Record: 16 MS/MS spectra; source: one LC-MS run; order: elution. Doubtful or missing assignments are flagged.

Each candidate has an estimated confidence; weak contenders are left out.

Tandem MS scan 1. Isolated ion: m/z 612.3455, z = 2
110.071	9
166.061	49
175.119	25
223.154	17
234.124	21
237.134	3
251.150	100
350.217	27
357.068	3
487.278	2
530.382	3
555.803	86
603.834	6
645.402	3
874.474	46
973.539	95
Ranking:
  IHVNDDVKKR, 99%
Calculated mass: 1222.6782 Da | Mass error: -1.4 ppm | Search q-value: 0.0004
Annotated peaks: imm(H) 110.071, y1 175.119, a2 223.154, internal HV 237.134, b2 251.150, b3 350.217, y8++ 487.278, y4 530.382, y9++ 555.803, precursor-NH3++ 603.834, y5 645.402, y7 874.474, y8 973.539

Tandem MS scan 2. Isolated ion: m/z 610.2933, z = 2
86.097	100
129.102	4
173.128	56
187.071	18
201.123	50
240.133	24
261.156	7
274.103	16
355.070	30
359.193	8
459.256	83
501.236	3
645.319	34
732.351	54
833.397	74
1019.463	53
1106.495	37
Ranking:
  LSGETSGEPTGGK, 99%
Calculated mass: 1218.5728 Da | Mass error: -0.6 ppm | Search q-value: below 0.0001
Annotated peaks: imm(L/I) 86.097, y1-H2O 129.102, a2 173.128, internal GE 187.071, b2 201.123, b3-H2O 240.133, y3 261.156, internal SGE 274.103, y5 459.256, y7 645.319, y8 732.351, y9 833.397, y11 1019.463, y12 1106.495

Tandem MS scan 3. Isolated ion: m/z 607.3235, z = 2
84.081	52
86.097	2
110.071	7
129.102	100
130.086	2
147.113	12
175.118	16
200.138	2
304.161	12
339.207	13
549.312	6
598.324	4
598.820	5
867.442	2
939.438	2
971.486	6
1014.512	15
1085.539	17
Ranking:
  KAFMSTC[+57.0215]LKK, 99%
Calculated mass: 1212.6359 Da | Mass error: -2.8 ppm | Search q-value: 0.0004
Annotated peaks: imm(K-NH3) 84.081, imm(L/I) 86.097, y1-H2O 129.102, y1-NH3 130.086, y1 147.113, b2 200.138, precursor-H2O++ 598.324, precursor-NH3++ 598.820, y7 867.442, b8 939.438, y8 1014.512, y9 1085.539

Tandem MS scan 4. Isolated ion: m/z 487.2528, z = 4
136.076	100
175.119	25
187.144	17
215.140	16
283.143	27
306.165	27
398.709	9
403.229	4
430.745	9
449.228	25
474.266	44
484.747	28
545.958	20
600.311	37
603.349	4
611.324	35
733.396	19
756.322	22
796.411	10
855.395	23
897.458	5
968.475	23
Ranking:
  FYDRPLSVATGQHAVER, 99%
Calculated mass: 1944.9806 Da | Mass error: +0.8 ppm | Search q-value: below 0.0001
Annotated peaks: imm(Y) 136.076, y1 175.119, a2 283.143, y5++ 306.165, y7++ 398.709, y3 403.229, y8++ 449.228, y4 474.266, y9++ 484.747, y15+++ 545.958, y16+++ 600.311, y5 611.324, y7 796.411, y8 897.458, y9 968.475

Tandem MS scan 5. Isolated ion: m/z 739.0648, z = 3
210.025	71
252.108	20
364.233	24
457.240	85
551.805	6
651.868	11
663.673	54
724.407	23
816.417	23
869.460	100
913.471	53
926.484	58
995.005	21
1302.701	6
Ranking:
  LLHNPERIEVTPPNTTVER, 90%
Calculated mass: 2214.1757 Da | Mass error: -1.4 ppm | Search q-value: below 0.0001
Annotated peaks: internal HN 252.108, b3 364.233, y8++ 457.240, b9++ 551.805, b11++ 651.868, y17+++ 663.673, y7 816.417, y15++ 869.460, y8 913.471, y16++ 926.484, y17++ 995.005, b11 1302.701

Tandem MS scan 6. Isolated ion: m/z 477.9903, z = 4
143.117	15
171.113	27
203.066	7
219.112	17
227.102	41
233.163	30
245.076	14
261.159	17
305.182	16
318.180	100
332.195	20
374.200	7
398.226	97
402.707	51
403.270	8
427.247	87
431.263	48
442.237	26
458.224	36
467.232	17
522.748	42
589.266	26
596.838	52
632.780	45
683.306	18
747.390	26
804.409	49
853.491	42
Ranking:
  VAFLITSDEEGPAHHGTK, 99%
Calculated mass: 1907.9377 Da | Mass error: -3.0 ppm | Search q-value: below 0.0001
Annotated peaks: a2 143.117, b2 171.113, internal SD 203.066, internal AF 219.112, internal FL-CO 233.163, internal DE 245.076, internal FL 261.159, y3 305.182, b3 318.180, internal AFL 332.195, y7++ 374.200, y8++ 402.707, a4 403.270, b4 431.263, y4 442.237, y9-H2O++ 458.224, y9++ 467.232, y10-H2O++ 522.748, y11++ 589.266, y12++ 632.780, y13++ 683.306, y7 747.390, y8 804.409

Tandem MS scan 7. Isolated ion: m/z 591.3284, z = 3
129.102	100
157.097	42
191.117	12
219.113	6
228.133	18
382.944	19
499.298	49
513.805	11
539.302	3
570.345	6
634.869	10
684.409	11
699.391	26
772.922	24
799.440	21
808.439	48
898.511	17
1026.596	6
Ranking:
  GVAFEEIKVDGKPQVR, 99%
Calculated mass: 1770.9628 Da | Mass error: +0.3 ppm | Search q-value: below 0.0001
Annotated peaks: a2 129.102, b2 157.097, internal AF-CO 191.117, internal AF 219.113, b3 228.133, y4 499.298, y9++ 513.805, y10++ 570.345, y11++ 634.869, y6 684.409, y12++ 699.391, y13++ 772.922, y7 799.440, y14++ 808.439, y8 898.511, y9 1026.596

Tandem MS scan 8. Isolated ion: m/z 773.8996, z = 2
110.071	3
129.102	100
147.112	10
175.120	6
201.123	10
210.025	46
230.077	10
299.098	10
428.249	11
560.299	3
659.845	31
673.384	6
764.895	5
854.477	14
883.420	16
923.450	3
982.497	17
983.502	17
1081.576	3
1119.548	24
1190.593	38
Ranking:
  DLKATETDIGNLEK, 90%
Calculated mass: 1545.7886 Da | Mass error: -2.6 ppm | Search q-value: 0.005
Annotated peaks: y1-H2O 129.102, y1 147.112, a2 201.123, b4 428.249, y5 560.299, y12++ 659.845, y6 673.384, precursor-H2O++ 764.895, y10 1119.548, y11 1190.593

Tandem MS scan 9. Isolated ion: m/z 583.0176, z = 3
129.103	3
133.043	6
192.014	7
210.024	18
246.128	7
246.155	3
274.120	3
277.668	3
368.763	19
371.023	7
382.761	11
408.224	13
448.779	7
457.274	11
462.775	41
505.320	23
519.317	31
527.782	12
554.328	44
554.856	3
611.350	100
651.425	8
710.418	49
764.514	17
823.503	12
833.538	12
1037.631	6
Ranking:
  KIRGPVLC[+57.0215]LVGPPGVGK, 90%
Calculated mass: 1746.0338 Da | Mass error: -1.6 ppm | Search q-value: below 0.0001
Annotated peaks: y1-H2O 129.103, imm(C(cam)) 133.043, internal LC[+57.0215]-CO 246.128, internal LC[+57.0215] 274.120, y6++ 277.668, b7++ 382.761, internal PPGVG 408.224, y5 457.274, b8++ 462.775, b9++ 519.317, y6 554.328, y7 611.350, b6 651.425, y8 710.418, b7 764.514, y9 823.503, b9 1037.631

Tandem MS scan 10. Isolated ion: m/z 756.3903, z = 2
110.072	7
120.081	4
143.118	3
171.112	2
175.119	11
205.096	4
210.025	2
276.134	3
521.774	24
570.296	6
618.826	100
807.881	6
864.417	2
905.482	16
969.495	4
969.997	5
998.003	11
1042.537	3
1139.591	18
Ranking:
  FGAPPHGGLAFGLDR, 90%
Calculated mass: 1510.7681 Da | Mass error: -1.4 ppm | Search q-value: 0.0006
Annotated peaks: imm(H) 110.072, imm(F) 120.081, internal GL-CO 143.118, internal GL 171.112, y1 175.119, b2 205.096, b3 276.134, y10++ 521.774, y11++ 570.296, y12++ 618.826, y9 905.482, y10 1042.537, y11 1139.591

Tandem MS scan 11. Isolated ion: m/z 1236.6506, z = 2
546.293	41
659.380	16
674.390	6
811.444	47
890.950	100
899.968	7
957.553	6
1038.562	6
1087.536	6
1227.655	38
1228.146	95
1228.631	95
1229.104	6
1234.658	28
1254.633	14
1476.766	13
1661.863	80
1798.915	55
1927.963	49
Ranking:
  GKLFVEHGQEIYNGQIIGLNSR, 90%
Calculated mass: 2471.2921 Da | Mass error: -2.2 ppm | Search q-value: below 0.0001
Annotated peaks: y5 546.293, y6 659.380, b6 674.390, b7 811.444, y16-H2O++ 890.950, y16++ 899.968, y9 957.553, y19++ 1087.536, precursor-H2O++ 1227.655, precursor-NH3++ 1228.146, y11 1234.658, y13 1476.766, y15 1661.863, y16 1798.915, y17 1927.963

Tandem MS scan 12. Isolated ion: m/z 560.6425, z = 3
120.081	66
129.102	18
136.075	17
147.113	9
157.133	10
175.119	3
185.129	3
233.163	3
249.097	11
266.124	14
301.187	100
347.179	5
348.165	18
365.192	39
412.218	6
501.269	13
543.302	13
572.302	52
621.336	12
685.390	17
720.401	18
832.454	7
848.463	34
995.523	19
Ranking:
  LAAHLDVQFIAAEPGK, 99%
Calculated mass: 1678.9043 Da | Mass error: +0.8 ppm | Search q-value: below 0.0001
Annotated peaks: imm(F) 120.081, y1-H2O 129.102, y1 147.113, a2 157.133, b2 185.129, y3 301.187, y4-H2O 412.218, y5 501.269, y6 572.302, b6 621.336, y7 685.390, b7 720.401, y8 832.454, b8 848.463, b9 995.523

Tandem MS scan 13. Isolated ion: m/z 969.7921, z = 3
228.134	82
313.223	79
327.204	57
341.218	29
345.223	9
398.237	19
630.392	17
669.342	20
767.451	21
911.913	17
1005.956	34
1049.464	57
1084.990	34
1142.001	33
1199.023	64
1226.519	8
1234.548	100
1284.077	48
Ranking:
  IGGIVANNASGMC[+57.0215]C[+57.0215]GTAQNTYHTLAGLR, 80%
  IGGIVANNASGMC[+57.0215]C[+57.0215]GTAQNTYHTLAGIR, 10%
The sequence fits with Ile and with Leu.
Annotated peaks for the first candidate: b3 228.134, a4 313.223, internal GGIV 327.204, b4 341.218, y3 345.223, internal IVAN 398.237, y6 630.392, y7 767.451, y16++ 911.913, y18++ 1005.956, y19++ 1049.464, y20++ 1084.990, y21++ 1142.001, y22++ 1199.023, y23++ 1234.548, y24++ 1284.077

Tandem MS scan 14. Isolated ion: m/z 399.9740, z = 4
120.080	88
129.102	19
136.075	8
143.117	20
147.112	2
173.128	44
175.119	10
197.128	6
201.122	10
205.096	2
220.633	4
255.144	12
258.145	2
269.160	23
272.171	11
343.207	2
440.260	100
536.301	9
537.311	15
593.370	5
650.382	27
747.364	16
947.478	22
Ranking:
  SLGKFDLADIPPAPR, 99%
Calculated mass: 1595.8671 Da | Mass error: -0.2 ppm | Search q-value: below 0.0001
Annotated peaks: imm(F) 120.080, a2 173.128, y1 175.119, b2 201.122, y4++ 220.633, y2-NH3 255.144, b3 258.145, y5++ 269.160, y2 272.171, y3 343.207, y4 440.260, y5 537.311, b9 947.478

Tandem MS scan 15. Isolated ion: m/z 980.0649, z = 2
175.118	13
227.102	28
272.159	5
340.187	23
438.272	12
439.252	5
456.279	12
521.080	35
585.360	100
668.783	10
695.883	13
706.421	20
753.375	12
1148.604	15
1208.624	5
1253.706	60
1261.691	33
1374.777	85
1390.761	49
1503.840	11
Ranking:
  AISIALHGNAAEILPELVK, 90%
Calculated mass: 1958.1201 Da | Mass error: -2.5 ppm | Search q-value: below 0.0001
Annotated peaks: internal PE 227.102, b3 272.159, internal LPE 340.187, b5-H2O 438.272, b9++ 439.252, b5 456.279, y5 585.360, y13++ 695.883, b7 706.421, b12 1148.604, y12 1253.706, b13 1261.691, b14 1374.777, y13 1390.761, y14 1503.840

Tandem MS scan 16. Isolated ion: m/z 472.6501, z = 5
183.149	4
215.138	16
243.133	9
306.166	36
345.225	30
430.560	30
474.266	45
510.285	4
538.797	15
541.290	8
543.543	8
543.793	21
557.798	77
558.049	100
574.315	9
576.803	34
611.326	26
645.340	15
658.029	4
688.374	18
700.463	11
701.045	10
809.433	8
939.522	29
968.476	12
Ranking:
  MGAEAVRELLHAIDLEHEIGR, 90%
Calculated mass: 2358.2114 Da | Mass error: +1.1 ppm | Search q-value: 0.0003
Annotated peaks: internal EL-CO 215.138, internal EL 243.133, y5++ 306.166, y3 345.225, y11+++ 430.560, y4 474.266, y9++ 541.290, y10++ 576.803, y5 611.326, y11++ 645.340, y8 968.476

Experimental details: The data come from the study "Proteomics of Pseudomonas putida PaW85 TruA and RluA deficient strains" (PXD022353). The biological source of the sample is Pseudomonas putida KT2440. Sample details: strain: PaW85 (KT2440 isogenic); material: whole cells; genotype: wild type; medium: M9 glucose + casamino acids; time: mid-log phase. The proteins had been digested by trypsin. MS/MS acquired on LTQ Orbitrap XL.